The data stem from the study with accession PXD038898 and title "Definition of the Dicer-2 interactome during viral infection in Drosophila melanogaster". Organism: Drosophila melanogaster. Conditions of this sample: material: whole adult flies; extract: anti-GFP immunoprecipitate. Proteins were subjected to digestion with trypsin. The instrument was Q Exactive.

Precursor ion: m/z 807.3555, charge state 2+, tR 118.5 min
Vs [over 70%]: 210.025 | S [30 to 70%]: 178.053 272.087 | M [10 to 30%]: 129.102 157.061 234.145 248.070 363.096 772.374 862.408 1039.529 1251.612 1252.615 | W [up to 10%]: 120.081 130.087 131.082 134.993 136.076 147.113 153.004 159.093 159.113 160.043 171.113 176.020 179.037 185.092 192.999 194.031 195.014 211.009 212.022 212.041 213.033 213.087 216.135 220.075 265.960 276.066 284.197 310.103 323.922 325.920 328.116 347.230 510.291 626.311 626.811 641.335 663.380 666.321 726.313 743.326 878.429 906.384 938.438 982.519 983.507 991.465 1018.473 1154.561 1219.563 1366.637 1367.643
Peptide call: SC[Carbamidomethyl]DPDGPLMMYISK
Estimated confidence: high
Not ruled out: none in contention
Modified residues: carbamidomethylation on C2
Chemical formula: C68H108N16O23S3
Mass error: +1.8 ppm
Intensity explained: 40%
Cleavages seen: 11 of 13
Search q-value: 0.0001
From protein: Eukaryotic translation elongation factor 2 (eEF2, P13060)
Residues: 373-386
Order not shown by the fragments: S1-C2, P7-L8
Matched peaks:
y11+ iso1 1252.62
y11+ 1251.61
y2+ 234.15
b2+ 248.07
b3+ 363.10
y9+ 1039.53
y1-H2O+ 129.10
y6+ 772.37
y5+ 641.34
y1+ 147.11
Imm-Y 136.08
y8+ 982.52
a2+ 220.08
y4+ 510.29
y10+ 1154.56
y11++ iso1 626.81
y12+ iso1 1367.64
y12+ 1366.64
y1-NH3+ 130.09
y2-H2O+ 216.14
y3+ 347.23
y11++ 626.31
DPD internal 328.12